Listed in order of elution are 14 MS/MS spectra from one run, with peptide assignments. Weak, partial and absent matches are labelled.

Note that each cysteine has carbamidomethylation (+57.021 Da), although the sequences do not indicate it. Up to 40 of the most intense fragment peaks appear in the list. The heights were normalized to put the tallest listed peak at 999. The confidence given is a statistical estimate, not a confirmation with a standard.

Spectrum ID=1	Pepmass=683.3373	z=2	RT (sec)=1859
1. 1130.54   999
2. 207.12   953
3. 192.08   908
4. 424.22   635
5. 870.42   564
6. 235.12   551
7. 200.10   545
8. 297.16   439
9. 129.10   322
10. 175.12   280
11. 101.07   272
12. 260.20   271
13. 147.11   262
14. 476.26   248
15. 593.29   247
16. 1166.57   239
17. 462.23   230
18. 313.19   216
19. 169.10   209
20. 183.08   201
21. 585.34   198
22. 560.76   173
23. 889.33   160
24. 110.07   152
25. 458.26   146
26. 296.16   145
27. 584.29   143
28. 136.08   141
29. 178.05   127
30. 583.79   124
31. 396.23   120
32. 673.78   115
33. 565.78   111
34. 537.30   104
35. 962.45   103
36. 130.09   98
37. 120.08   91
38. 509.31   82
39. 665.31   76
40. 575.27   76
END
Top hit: AQPAQPADEPAE(me)K
Confidence in the match: 0.85
Peak labels: 870.42 y8 | 200.10 b2 | 297.16 b3 | 129.10 y1-H2O | 101.07 Q immonium | 147.11 y1 | 1166.57 y11 | 183.08 b2-NH3 | 458.26 y4 | 584.29 y11++ isotope | 583.79 y11++ | 130.09 y1-NH3 | 575.27 y11-NH3++

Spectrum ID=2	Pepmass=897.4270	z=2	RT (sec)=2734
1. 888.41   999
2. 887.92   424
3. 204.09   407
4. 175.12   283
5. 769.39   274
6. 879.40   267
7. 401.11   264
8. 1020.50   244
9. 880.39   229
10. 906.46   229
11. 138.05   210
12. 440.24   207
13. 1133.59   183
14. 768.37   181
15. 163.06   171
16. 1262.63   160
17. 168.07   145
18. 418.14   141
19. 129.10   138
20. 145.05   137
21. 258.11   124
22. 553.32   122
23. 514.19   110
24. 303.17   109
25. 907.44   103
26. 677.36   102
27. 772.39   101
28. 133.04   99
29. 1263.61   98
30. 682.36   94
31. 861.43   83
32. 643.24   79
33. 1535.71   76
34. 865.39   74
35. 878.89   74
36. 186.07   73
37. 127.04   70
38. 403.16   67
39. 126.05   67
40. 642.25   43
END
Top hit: QECLELNHSELHQR via the M+1 peak
Confidence in the match: 0.99
Peak labels: 888.41 precursor-NH3++ | 887.92 precursor-H2O++ | 175.12 y1 | 769.39 y6 | 401.11 b3-NH3 | 1020.50 y8 | 906.46 y7 | 440.24 y3 | 1133.59 y9 | 768.37 y12++ | 1262.63 y10 | 418.14 b3 | 258.11 b2 | 553.32 y4 | 514.19 b4-NH3 | 303.17 y2 | 133.04 C(cam) immonium | 682.36 y5 | 643.24 b5-NH3 | 1535.71 y12 | 403.16 int ECL | 642.25 b5-H2O

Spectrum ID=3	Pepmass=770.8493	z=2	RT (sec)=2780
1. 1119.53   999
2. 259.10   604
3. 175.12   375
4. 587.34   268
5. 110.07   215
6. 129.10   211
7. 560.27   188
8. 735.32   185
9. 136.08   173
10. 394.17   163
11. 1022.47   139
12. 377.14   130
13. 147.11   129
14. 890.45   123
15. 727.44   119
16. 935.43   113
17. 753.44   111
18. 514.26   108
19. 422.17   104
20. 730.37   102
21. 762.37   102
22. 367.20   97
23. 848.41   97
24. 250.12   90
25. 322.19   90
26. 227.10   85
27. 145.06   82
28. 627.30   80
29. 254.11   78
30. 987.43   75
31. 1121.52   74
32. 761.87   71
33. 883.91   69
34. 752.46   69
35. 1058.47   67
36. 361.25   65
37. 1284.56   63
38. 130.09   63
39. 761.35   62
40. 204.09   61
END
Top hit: not identified

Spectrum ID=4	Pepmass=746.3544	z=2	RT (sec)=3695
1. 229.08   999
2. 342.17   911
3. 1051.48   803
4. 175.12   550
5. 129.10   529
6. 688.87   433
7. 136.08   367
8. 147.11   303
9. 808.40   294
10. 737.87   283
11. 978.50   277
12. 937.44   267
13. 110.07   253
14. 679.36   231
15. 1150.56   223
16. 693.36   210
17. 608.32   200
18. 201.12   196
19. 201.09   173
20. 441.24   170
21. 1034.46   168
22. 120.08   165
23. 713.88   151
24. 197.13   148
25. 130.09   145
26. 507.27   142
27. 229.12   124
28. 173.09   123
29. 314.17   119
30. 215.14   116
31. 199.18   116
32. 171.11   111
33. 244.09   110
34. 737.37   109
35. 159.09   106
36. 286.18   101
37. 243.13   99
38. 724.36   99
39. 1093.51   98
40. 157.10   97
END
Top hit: (+26)-SDLVNEEATGQFR
Confidence in the match: 0.85
Peak labels: 229.08 b2 | 342.17 b3 | 1051.48 y9 | 175.12 y1 | 808.40 y7 | 937.44 y8 | 679.36 y6 | 1150.56 y10 | 608.32 y5 | 201.09 a2 | 441.24 b4 | 1034.46 y9-NH3 | 120.08 F immonium | 507.27 y4 | 173.09 int AT | 314.17 a3 | 244.09 int NE

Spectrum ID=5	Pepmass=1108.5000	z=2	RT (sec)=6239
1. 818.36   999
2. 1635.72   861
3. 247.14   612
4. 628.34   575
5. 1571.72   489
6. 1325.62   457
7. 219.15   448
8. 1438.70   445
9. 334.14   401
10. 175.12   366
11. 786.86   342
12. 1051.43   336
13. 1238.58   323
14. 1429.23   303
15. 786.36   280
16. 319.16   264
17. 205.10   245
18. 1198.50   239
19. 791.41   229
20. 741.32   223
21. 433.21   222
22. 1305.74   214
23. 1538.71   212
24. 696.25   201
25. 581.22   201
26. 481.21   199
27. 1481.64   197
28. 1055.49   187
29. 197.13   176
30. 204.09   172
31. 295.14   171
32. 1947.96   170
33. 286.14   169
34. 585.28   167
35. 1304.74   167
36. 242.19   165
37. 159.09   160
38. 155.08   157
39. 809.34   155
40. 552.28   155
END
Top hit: VFFGEPGPWFNQLDM(ox)DGDK via the M+1 peak
Confidence in the match: 0.99
Peak labels: 818.36 y14++ | 1635.72 y14 | 247.14 b2 | 1571.72 y14-CH4SO | 219.15 a2 | 334.14 int FGE | 786.86 y14-CH4SO++ isotope | 1051.43 y9 | 786.36 y14-CH4SO++ | 319.16 y3 | 205.10 int FG | 1198.50 y10 | 741.32 y12++ | 696.25 y6 | 481.21 int FFGE | 1481.64 y12 | 295.14 int FF | 585.28 int PGPWF | 159.09 W immonium | 155.08 int PG | 809.34 y7

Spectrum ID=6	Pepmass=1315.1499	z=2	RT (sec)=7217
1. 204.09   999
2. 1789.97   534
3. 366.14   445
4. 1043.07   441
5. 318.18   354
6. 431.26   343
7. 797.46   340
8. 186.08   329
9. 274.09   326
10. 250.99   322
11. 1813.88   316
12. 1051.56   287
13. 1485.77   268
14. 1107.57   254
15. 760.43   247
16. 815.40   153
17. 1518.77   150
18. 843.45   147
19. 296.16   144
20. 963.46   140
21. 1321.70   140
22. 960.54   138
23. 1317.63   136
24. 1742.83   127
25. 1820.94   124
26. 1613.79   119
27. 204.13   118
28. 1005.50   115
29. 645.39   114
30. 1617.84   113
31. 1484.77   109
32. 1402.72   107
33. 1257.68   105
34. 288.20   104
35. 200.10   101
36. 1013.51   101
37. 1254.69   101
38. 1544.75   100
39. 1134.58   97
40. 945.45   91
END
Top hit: AQNSTELAAEEYTLM(ox)SIDTIINGK via the M+1 peak
Confidence in the match: 0.98
Peak labels: 318.18 y3 | 431.26 y4 | 1813.88 y16 | 1485.77 y13 isotope | 1107.57 y10 | 760.43 y7 | 815.40 b8 | 1321.70 y12 | 960.54 y9 | 1742.83 y15 | 1820.94 y17-CH4SO | 1613.79 y14 | 204.13 y2 | 645.39 y6 | 1484.77 y13 | 200.10 b2

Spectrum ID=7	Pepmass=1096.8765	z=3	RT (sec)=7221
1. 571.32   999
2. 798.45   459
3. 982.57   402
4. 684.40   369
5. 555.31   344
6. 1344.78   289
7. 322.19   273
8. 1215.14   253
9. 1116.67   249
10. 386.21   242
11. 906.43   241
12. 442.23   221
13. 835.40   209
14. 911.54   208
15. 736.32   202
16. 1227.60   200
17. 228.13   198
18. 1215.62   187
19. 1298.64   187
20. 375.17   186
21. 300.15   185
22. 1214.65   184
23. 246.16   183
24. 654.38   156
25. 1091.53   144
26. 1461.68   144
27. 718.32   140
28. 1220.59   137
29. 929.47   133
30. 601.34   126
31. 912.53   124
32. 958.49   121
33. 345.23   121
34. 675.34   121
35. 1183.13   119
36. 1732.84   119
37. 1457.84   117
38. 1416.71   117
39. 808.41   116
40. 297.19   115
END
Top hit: TAIAM(diox)GMAQALGPDTPFTAIAGSEIFSLEMSK
Confidence in the match: 0.20
Lower-ranked matches: TAIAMGM(diox)AQALGPDTPFTAIAGSEIFSLEMSK, 0.10
The doubt is over which residue is modified.
Peak labels (best match): 1227.60 y11 | 1298.64 y12 | 1091.53 b11 | 1461.68 b15

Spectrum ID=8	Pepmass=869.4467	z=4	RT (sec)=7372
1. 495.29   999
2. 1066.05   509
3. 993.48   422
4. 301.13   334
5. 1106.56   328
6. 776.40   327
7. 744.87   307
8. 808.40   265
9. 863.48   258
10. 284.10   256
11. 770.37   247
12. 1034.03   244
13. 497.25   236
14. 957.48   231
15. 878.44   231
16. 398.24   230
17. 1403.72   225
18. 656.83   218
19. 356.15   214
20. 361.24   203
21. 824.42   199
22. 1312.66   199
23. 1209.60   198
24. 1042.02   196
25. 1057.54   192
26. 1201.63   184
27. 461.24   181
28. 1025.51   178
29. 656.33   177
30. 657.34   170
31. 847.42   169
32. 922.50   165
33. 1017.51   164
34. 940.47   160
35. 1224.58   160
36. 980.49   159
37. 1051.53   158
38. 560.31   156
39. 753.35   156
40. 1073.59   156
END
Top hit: WNPVPLSYVTDAPDATVADM(ox)LQDVYHVVTLK via the M+1 peak
Confidence in the match: 0.90
Peak labels: 1066.05 y19++ | 301.13 b2 | 776.40 b7-H2O | 284.10 b2-NH3 | 497.25 b4 | 957.48 b8 | 361.24 y3 | 824.42 y14++ | 1209.60 y22++ | 1057.54 y19-NH3++ | 1017.51 y18++ | 940.47 b8-NH3 | 560.31 int PLSYV | 1073.59 y9

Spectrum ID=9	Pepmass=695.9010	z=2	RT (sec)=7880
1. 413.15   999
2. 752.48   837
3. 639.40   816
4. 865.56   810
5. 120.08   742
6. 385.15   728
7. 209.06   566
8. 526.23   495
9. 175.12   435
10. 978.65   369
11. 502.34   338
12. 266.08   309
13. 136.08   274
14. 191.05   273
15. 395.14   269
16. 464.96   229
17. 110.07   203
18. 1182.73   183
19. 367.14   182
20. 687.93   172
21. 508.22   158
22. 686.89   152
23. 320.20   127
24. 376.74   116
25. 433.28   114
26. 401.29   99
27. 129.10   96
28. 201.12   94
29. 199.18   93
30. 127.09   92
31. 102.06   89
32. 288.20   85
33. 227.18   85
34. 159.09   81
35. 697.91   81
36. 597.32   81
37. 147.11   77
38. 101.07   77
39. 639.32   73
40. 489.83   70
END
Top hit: EGGFLLLHTLLR + a sodium ion in place of a proton (+21.982 Da) (site open)
Confidence in the match: 0.90
Peak labels: 413.15 b4 | 752.48 y6 | 639.40 y5 | 865.56 y7 | 120.08 F immonium | 385.15 a4 | 209.06 b2 | 526.23 b5 | 175.12 y1 | 978.65 y8 | 502.34 y4 | 266.08 b3 | 191.05 b2-H2O | 395.14 b4-H2O | 110.07 H immonium | 1182.73 y10 | 508.22 b5-H2O | 686.89 precursor-H2O++ | 376.74 y6++ | 433.28 y7++ | 401.29 y3 | 199.18 int LL-CO | 288.20 y2 | 227.18 int LL | 639.32 b6 | 489.83 y8++

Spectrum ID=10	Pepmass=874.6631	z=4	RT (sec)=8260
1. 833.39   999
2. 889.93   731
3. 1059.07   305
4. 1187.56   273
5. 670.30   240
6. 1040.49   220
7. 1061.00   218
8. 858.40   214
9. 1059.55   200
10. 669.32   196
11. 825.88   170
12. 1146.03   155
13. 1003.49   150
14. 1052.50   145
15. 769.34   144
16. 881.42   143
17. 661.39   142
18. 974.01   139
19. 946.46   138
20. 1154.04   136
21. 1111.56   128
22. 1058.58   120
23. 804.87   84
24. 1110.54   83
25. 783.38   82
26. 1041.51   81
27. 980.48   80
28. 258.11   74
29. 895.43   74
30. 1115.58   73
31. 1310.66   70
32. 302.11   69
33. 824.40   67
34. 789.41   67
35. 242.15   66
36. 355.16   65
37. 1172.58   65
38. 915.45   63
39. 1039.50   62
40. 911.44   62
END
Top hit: LPESENLQEFWDNLIGGVDM(ox)VTDDDRRWK via the M+2 peak
Confidence in the match: 0.85
Peak labels: 833.39 y14++ | 889.93 y15++ | 1187.56 b10 | 670.30 b6 | 1040.49 b9 | 1061.00 y18++ | 669.32 y10++ | 1003.49 y17++ | 1052.50 y18-NH3++ | 881.42 y15-NH3++ | 946.46 y16++ | 1154.04 y19++ | 804.87 y13++ | 783.38 b7 | 258.11 int QE | 302.11 int WD | 242.15 int LQ | 1172.58 y9-H2O | 911.44 b8

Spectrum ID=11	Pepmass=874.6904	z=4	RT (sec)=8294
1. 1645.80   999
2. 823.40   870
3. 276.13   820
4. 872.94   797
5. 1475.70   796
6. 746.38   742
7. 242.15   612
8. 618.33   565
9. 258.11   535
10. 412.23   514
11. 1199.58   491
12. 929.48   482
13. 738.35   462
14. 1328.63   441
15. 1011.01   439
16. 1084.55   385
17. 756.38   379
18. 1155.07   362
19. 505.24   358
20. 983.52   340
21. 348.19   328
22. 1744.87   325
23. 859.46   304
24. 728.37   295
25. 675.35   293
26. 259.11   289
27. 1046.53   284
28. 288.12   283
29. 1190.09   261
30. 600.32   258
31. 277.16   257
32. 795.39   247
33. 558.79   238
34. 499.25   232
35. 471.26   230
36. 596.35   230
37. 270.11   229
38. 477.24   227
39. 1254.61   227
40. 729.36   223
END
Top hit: no reliable match

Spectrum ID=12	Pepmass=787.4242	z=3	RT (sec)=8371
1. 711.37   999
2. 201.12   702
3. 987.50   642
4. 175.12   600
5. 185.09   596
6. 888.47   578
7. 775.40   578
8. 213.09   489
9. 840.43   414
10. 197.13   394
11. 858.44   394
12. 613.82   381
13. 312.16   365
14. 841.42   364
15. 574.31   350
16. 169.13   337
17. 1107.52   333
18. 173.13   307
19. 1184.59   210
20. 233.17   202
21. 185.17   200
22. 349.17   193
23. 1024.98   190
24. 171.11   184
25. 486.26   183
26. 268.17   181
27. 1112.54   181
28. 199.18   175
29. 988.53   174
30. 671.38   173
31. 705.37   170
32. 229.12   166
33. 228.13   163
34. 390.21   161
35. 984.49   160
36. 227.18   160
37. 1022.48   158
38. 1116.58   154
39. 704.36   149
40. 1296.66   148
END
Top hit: (+26)-QITDNIFLTTAEVIAQQVSDK
Confidence in the match: 0.35
Peak labels: 711.37 b6 | 987.50 y18-H2O++ | 888.47 y8 | 775.40 y7 | 840.43 b7-H2O | 858.44 b7 | 841.42 b7-NH3 | 349.17 y3 | 268.17 b2 | 1116.58 y10 | 704.36 y6

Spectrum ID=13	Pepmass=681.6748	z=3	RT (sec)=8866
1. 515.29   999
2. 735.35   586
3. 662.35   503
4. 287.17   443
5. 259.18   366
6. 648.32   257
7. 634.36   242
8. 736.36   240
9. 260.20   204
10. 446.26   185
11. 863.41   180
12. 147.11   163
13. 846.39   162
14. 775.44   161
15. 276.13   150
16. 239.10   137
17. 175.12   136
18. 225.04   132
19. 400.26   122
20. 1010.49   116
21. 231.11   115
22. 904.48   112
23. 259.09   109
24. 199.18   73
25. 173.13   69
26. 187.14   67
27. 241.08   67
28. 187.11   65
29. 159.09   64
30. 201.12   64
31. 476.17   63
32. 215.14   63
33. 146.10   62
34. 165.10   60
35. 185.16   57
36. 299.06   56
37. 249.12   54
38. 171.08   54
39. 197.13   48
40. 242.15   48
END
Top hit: (+26)-LFLDFLEEFQSSDGEIK
Confidence in the match: 0.90
Peak labels: 515.29 b4 | 735.35 y7 | 662.35 b5 | 287.17 b2 | 259.18 a2 | 648.32 y6 | 634.36 a5 | 260.20 y2 | 446.26 y4 | 863.41 y8 | 147.11 y1 | 846.39 y8-NH3 | 775.44 b6 | 276.13 int FQ | 400.26 b3 | 1010.49 y9 | 904.48 b7 | 259.09 int EE | 241.08 int EE-H2O

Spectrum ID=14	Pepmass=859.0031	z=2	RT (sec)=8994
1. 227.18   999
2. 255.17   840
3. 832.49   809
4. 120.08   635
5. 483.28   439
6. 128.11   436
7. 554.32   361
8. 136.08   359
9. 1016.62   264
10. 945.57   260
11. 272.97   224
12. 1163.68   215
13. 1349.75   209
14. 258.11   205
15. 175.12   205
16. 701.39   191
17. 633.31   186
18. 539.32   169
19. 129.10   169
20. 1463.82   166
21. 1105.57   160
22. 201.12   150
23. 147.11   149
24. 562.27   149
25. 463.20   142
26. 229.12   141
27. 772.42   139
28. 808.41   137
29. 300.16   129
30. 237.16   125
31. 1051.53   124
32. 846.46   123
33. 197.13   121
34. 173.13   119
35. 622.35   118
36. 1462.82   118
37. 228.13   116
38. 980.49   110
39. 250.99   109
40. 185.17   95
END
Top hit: (ac)-LVLDAFALPLTNLFK
Confidence in the match: 0.90
Peak labels: 227.18 a2 | 255.17 b2 | 832.49 y7 | 120.08 F immonium | 483.28 b4 | 128.11 a1 | 554.32 b5 | 1016.62 y9 | 945.57 y8 | 1163.68 y10 | 1349.75 y12 | 701.39 b6 | 539.32 int PLTNL | 129.10 y1-H2O | 1463.82 y13 isotope | 201.12 int LD-CO | 147.11 y1 | 229.12 int LD | 772.42 b7 | 300.16 int LDA | 237.16 b2-H2O | 622.35 y5 | 1462.82 y13 | 228.13 int NL

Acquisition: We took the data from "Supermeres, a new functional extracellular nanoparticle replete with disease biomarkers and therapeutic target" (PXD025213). Origin (species): Homo sapiens. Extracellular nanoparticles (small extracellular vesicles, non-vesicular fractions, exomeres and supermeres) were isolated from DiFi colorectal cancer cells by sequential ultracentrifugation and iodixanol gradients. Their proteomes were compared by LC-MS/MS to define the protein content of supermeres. Digestion: trypsin. The measurements used Q Exactive Plus as the mass spectrometer and HCD for fragmentation.